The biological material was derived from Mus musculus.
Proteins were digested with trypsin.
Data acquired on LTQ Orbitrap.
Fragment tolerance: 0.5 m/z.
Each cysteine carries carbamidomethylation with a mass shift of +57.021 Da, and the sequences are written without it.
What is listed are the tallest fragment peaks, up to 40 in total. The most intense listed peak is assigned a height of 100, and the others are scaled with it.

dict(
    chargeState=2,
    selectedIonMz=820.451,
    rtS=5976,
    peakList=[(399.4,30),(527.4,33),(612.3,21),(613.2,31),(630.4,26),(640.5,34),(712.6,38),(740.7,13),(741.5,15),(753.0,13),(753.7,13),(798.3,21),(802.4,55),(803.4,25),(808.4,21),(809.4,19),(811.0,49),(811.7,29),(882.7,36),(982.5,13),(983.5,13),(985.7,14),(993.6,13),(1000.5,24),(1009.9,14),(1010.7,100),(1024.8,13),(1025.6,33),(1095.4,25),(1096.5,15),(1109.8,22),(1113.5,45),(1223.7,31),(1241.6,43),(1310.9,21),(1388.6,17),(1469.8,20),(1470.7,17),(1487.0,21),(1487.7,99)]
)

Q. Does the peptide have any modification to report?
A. Yes. The peptide carries the following: a heavy SILAC label on K14.

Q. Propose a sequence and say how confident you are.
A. TDLSNVQELLQFVK[Label:13C(6)] [99%]

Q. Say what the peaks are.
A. {"399.4": "y3", "527.4": "y4", "640.5": "y5", "753.7": "y6", "882.7": "y7", "1010.7": "y8", "1109.8": "y9", "1223.7": "y10", "1310.9": "y11", "712.6": "y12++", "630.4": "b6", "1000.5": "b9", "1113.5": "b10", "1241.6": "b11", "1388.6": "b12", "1487.7": "b13", "993.6": "y8-NH3", "612.3": "b6-H2O", "613.2": "b6-NH3", "741.5": "b7-NH3", "982.5": "b9-H2O", "983.5": "b9-NH3", "1469.8": "b13-H2O", "811.0": "precursor-H2O++", "1470.7": "b13-H2O M+1"}

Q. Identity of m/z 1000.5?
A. The annotation at m/z 1000.5 is b9, which stands for the first 9 residues (TDLSNVQEL), charge 1+.